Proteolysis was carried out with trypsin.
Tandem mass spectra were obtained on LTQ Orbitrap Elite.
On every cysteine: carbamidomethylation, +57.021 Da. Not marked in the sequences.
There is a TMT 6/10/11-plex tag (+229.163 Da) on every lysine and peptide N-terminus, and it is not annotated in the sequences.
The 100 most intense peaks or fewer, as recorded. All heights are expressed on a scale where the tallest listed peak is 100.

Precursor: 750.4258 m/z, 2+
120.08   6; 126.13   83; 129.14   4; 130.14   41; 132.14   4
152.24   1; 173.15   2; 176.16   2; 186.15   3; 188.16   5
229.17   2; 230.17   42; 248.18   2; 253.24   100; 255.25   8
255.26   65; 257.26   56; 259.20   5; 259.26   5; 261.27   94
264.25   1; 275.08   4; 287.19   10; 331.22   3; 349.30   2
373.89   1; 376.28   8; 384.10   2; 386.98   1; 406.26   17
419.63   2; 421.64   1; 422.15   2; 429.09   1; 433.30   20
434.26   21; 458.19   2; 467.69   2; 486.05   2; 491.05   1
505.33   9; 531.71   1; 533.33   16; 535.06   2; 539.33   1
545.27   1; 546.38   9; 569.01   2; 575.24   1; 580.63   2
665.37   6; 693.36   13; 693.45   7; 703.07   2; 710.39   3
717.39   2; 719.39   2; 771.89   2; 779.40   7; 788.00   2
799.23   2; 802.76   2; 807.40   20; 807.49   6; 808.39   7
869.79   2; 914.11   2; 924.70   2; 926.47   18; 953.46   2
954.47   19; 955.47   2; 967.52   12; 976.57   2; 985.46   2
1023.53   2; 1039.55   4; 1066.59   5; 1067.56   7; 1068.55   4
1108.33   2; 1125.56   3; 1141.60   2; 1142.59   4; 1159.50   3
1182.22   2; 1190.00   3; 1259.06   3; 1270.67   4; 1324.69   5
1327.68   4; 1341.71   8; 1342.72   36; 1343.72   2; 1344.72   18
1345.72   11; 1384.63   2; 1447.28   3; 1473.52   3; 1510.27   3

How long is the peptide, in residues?
Length: 9 residues.

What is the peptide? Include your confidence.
{"GFVCNFLGK": "99%"}

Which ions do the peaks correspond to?
376.28 [y(1)]; 433.30 [y(2)]; 546.38 [y(3)]; 693.45 [y(4)]; 807.49 [y(5)]; 967.52 [y(6)]; 1066.59 [y(7)]; 287.19 [b(1)]; 434.26 [b(2)]; 533.33 [b(3)]; 693.36 [b(4)]; 807.40 [b(5)]; 954.47 [b(6)]; 1067.56 [b(7)]; 259.20 [a(1)]; 406.26 [a(2)]; 505.33 [a(3)]; 665.37 [a(4)]; 779.40 [a(5)]; 926.47 [a(6)]; 422.15 [int CNF]; 120.08 [immonium F]; 230.17 [intact tag]; 126.13 [reporter ion]; 129.14 [reporter ion]; 130.14 [reporter ion]; 955.47 [b(6) isotope]

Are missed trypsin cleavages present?
No missed cleavages.

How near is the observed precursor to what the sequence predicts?
The mass error is -0.1 ppm, as the calculated m/z is 750.4259.